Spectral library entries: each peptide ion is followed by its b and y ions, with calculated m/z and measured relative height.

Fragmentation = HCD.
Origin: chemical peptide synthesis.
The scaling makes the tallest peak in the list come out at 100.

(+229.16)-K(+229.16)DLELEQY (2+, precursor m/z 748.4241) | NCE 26
657.887 <100> (b7^2+)
593.858 <63> (b6^2+)
472.794 <23> (b4^2+)
1186.708 <23> (b6)
529.337 <18> (b5^2+)
944.582 <13> (b4)
1057.666 <13> (b5)
702.455 <11> (b2)
310.140 <7> (y2)
182.081 <3> (y1)
587.428 <3> (b1)
815.539 <3> (b3)
794.393 <2> (y6)
439.182 <1> (y3)
552.266 <1> (y4)
1314.767 <1> (b7)

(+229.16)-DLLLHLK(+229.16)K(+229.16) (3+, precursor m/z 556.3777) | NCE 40
376.276 <100> (y1)
571.365 <58> (b3)
684.449 <53> (b4)
345.197 <40> (b1)
458.281 <40> (b2)
492.342 <36> (y4^2+)
423.812 <23> (y3^2+)
821.508 <23> (b5)
548.884 <18> (y5^2+)
733.534 <17> (y2)
661.968 <15> (y7^2+)
846.618 <15> (y3)
934.592 <13> (b6)
983.677 <13> (y4)
605.426 <9> (y6^2+)
646.429 <8> (b7^2+)
367.270 <7> (y2^2+)
411.258 <6> (b5^2+)
1096.761 <5> (y5)

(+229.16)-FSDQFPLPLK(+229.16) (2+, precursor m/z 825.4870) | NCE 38
586.413 <100> (y3)
579.298 <67> (b3)
376.276 <53> (y1)
796.549 <37> (y5)
707.356 <36> (b4)
854.425 <30> (b5)
377.239 <21> (b1)
1064.561 <13> (b7)
464.271 <9> (b2)
951.477 <7> (b6)
699.497 <6> (y4)
943.618 <6> (y6)
489.360 <4> (y2)
1071.676 <4> (y7)
1273.735 <3> (y9)
1274.698 <3> (b9)
1186.703 <1> (y8)

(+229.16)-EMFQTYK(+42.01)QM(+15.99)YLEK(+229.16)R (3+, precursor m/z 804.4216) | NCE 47
359.213 <100> (b1)
490.253 <83> (b2)
331.213 <51> (y3^2+)
637.322 <49> (b3)
765.380 <47> (b4)
175.119 <42> (y1)
266.692 <36> (y2^2+)
866.428 <23> (b5)
532.377 <20> (y2)
1029.491 <9> (b6)
469.287 <5> (y5^2+)
937.567 <5> (y5)
774.503 <4> (y4)
1199.597 <4> (b7)
661.419 <3> (y3)
387.755 <2> (y4^2+)
1327.655 <2> (b8)

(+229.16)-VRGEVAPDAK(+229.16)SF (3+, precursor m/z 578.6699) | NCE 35
527.298 <100> (b8^2+)
421.258 <58> (b6^2+)
336.206 <53> (b4^2+)
681.413 <52> (y4)
893.493 <51> (y6)
447.250 <45> (y6^2+)
841.509 <31> (b6)
796.440 <29> (y5)
385.740 <27> (b5^2+)
610.376 <18> (y3)
770.472 <14> (b5)
562.817 <11> (b9^2+)
671.404 <10> (b4)
741.446 <10> (b10^2+)
964.530 <10> (y7)
253.118 <9> (y2)
1053.589 <9> (b8)
469.785 <7> (b7^2+)
166.086 <6> (y1)
482.769 <4> (y7^2+)
1063.599 <4> (y8)
243.174 <3> (b2^2+)
329.239 <3> (b1)

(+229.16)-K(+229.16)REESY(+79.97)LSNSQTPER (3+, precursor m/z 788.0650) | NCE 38
175.119 <100> (y1)
401.214 <45> (y3)
501.311 <42> (b4^2+)
436.790 <30> (b3^2+)
372.268 <24> (b2^2+)
1094.538 <20> (b14^2+)
823.421 <19> (b9^2+)
918.428 <17> (y8)
717.353 <15> (y6)
1031.512 <13> (y9)
502.262 <11> (y4)
831.396 <11> (y7)
666.342 <9> (b6^2+)
722.884 <9> (b7^2+)
866.937 <9> (b10^2+)
544.827 <8> (b5^2+)
630.321 <7> (y5)
930.966 <7> (b11^2+)
766.400 <6> (b8^2+)
1361.573 <6> (y11)
294.218 <4> (b1^2+)
587.428 <4> (b1)
981.490 <4> (b12^2+)

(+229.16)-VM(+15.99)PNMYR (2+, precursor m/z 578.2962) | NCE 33
175.119 <100> (y1)
329.239 <61> (b1)
680.318 <32> (y5)
476.274 <28> (b2)
818.410 <22> (b5)
827.354 <14> (y6)
687.370 <13> (b4)
981.474 <12> (b6)
338.182 <8> (y2)
469.223 <4> (y3)

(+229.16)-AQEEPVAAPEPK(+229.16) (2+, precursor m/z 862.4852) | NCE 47
473.328 <100> (y2)
301.207 <50> (b1)
429.266 <46> (b2)
558.308 <42> (b3)
687.351 <38> (b4)
376.276 <20> (y1)
784.404 <15> (b5)
699.424 <14> (y4)
883.472 <12> (b6)
954.509 <8> (b7)
602.371 <3> (y3)
770.461 <3> (y5)
1025.547 <2> (b8)
841.498 <1> (y6)

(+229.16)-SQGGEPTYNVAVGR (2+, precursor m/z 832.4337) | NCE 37
688.346 <100> (b5)
976.521 <69> (y9)
317.202 <39> (b1)
175.119 <33> (y1)
445.261 <26> (b2)
886.447 <26> (b7)
1163.553 <25> (b9)
1219.607 <24> (y12)
559.304 <20> (b4)
402.246 <18> (y4)
232.140 <16> (y2)
502.282 <14> (b3)
1347.665 <11> (y13)
331.209 <10> (y3)
501.314 <10> (y5)
1049.510 <10> (b8)
615.357 <9> (y6)
778.421 <9> (y7)
1162.585 <9> (y11)
1489.748 <8> (b13)
1262.621 <7> (b10)
1333.659 <7> (b11)
785.399 <4> (b6)
879.468 <4> (y8)
1105.564 <4> (y10)
1432.727 <2> (b12)
488.764 <1> (y9^2+)

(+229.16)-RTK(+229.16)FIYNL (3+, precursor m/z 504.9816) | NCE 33
691.421 <100> (b7^2+)
552.868 <79> (b5^2+)
634.400 <79> (b6^2+)
132.102 <42> (y1)
246.145 <42> (y2)
496.326 <33> (b4^2+)
487.319 <18> (b2)
422.792 <12> (b3^2+)
409.208 <9> (y3)

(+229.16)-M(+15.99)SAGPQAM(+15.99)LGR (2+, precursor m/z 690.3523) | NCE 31
377.206 <100> (b1)
1003.499 <90> (y10)
916.467 <83> (y9)
175.119 <61> (y1)
535.275 <56> (b3)
845.430 <51> (y8)
592.296 <37> (b4)
888.445 <36> (b7)
817.408 <28> (b6)
1035.480 <28> (b8)
464.238 <26> (b2)
788.408 <24> (y7)
1205.586 <18> (b10)
232.140 <17> (y2)
345.224 <17> (y3)
492.260 <10> (y4)
563.297 <9> (y5)